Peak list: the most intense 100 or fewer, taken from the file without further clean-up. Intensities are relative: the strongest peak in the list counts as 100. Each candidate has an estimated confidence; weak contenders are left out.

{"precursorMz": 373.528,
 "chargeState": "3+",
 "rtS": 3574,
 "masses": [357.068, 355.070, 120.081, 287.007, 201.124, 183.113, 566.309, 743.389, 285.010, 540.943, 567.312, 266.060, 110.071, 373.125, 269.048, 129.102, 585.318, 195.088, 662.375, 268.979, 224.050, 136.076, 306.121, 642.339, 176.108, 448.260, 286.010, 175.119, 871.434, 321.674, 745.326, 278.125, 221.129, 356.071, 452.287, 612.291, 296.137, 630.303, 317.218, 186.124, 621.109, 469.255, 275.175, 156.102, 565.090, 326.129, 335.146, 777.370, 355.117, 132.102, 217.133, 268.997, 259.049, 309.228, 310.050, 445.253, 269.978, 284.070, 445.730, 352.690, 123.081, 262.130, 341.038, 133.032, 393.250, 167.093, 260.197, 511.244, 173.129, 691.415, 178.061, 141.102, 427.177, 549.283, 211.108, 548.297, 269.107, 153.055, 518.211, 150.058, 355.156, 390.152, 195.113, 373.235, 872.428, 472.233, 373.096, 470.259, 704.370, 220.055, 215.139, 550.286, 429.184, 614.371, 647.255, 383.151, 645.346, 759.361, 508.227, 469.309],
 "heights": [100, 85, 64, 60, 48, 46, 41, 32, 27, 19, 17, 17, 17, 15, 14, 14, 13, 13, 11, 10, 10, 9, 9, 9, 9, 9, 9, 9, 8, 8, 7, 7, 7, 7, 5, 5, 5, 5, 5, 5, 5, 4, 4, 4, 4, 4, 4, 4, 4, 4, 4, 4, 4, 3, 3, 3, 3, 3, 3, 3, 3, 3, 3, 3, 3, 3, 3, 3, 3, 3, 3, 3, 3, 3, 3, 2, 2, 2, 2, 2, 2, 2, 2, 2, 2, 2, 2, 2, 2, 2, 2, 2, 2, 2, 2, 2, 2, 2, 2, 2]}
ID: EVFTGHMGKL
Est. probability: 99%
Molecular formula: C50H79N13O14S; Calculated monoisotopic mass: 1117.5590 Da; Explained intensity: 24%; Protein: ATP synthase F(1) complex subunit beta, mitochondrial (ATP5F1B, P06576); Protein positions: 472-481; Species: Homo sapiens; Measured neutral mass: 1117.562 Da
Matched peaks:
- 120.081: immonium F
- 201.124: a2
- 743.389: y7
- 110.071: immonium H
- 585.318: y5
- 642.339: y6
- 448.260: y4
- 321.674: y6^2+
- 278.125: internal-TGH-18
- 296.137: internal-TGH
- 317.218: y3
- 326.129: internal-GHM
- 132.102: y1
- 445.730: y8^2+
- 260.197: y2
- 427.177: internal-TGHM
- 211.108: b2-18
- 383.151: internal-GHMG

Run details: The sample analysed here came from Homo sapiens. Recorded for this sample: material: primary tumor tissue (colon); clinical group: colorectal adenocarcinoma; extract: HLA class I peptides (W6/32 immunoprecipitation). The experiment did not involve protease digestion of the sample. The experiment used Orbitrap Ascend as its mass spectrometer.